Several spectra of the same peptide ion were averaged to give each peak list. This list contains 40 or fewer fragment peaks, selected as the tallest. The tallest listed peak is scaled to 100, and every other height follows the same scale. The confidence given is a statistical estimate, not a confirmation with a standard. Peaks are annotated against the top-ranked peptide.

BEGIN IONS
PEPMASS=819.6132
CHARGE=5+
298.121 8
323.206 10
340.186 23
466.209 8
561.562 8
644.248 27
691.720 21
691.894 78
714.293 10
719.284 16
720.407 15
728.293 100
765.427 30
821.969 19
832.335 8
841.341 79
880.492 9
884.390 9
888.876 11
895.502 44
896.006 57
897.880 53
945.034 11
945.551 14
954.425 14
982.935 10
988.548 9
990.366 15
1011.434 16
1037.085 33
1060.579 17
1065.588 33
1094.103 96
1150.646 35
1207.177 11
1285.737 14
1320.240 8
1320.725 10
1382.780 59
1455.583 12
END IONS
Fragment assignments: 298.121 int PPC | 323.206 int PPK | 340.186 int PEL | 466.209 int PPCPA | 644.248 b(11)++ | 691.720 y(18)+++ | 691.894 y(12)++ | 719.284 b(13)-H2O++ | 720.407 y(6) | 728.293 b(13)++ | 765.427 y(13)++ | 821.969 y(14)++ | 832.335 b(15)-H2O++ | 841.341 b(15)++ | 880.492 y(24)+++ | 888.876 b(16)-H2O++ | 895.502 y(15)++ | 896.006 y(15)++ isotope | 897.880 b(16)++ | 945.034 y(16)++ | 945.551 y(16)++ isotope | 954.425 b(17)++ | 982.935 b(18)++ | 988.548 y(17)++ | 990.366 b(8) | 1011.434 b(19)++ | 1037.085 y(18)++ | 1060.579 y(9) | 1065.588 y(19)++ | 1094.103 y(20)++ | 1150.646 y(21)++ | 1207.177 y(22)++ | 1285.737 y(11) | 1320.240 y(24)++ | 1320.725 y(24)++ isotope | 1382.780 y(12) | 1455.583 b(13)
Best candidate: SC[+57.0215]DKTHTC[+57.0215]PPCPAPELLGGPSVFLFPPKPKDTLMISR (0.90)
Chemical formula: C182H289N47O52S4
Monoisotopic mass: 4093.0298 Da
Share of listed intensity explained: 97%
Stretches of unproven order: S1-C8, P9-C11, P12-A13, P14-E15, P27-K28, P29-D31, T32-R37

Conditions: Ion dissociation was performed by HCD.